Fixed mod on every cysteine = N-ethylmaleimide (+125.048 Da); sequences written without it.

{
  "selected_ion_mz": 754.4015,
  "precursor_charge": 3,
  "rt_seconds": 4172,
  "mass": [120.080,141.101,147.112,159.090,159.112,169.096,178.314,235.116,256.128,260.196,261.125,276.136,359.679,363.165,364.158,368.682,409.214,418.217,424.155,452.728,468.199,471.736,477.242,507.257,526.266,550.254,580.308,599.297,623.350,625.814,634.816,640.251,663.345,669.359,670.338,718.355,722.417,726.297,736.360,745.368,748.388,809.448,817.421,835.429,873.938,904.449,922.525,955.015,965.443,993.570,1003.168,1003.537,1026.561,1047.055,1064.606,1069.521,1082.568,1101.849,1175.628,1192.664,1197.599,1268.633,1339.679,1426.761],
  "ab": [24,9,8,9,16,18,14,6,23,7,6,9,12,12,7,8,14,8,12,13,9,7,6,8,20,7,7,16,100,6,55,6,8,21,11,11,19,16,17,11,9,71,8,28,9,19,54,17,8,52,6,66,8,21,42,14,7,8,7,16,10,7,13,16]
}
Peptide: PASPPNATVSFQAALSVPHEIK
Reliability: high
Modifications: none; Elemental formula: C102H161N27O31; Theoretical neutral mass: 2260.1852 Da; Mass error: -1.1 ppm; Cleavages seen: 15 of 21; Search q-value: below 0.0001; Protein: FGENESH: predicted gene_15.204 protein (FGENESH: predicted gene_15.204, A0A0K3CQS8); Protein positions: 6-27; Residues whose order the peaks leave open: P5-T8, S10-F11, P18-E20
Ions assigned: 120.08 = immonium F, 141.10 = a2, 147.11 = y1, 169.10 = b2, 235.12 = int. PH, 256.13 = b3, 260.20 = y2, 363.17 = int. SFQ, 364.16 = int. PHE, 477.24 = int. PHEI, 580.31 = int. PPNATV, 623.35 = y5, 669.36 = y19^3, 718.36 = b8-H2O, 722.42 = y6, 736.36 = b8, 748.39 = prec-H2O^3, 809.45 = y7, 817.42 = b9-H2O, 835.43 = b9, 904.45 = b10-H2O, 922.53 = y8, 955.02 = y18^2, 993.57 = y9, 1003.54 = y19^2, 1047.06 = y20^2, 1064.61 = y10, 1069.52 = b11, 1082.57 = y21^2, 1175.63 = y11-NH3, 1192.66 = y11, 1197.60 = b12, 1268.63 = b13, 1426.76 = y13

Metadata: Species listed for the study: Yarrowia lipolytica and Rhodotorula toruloides. Peptides were produced with trypsin as the protease. Fragmentation method: HCD.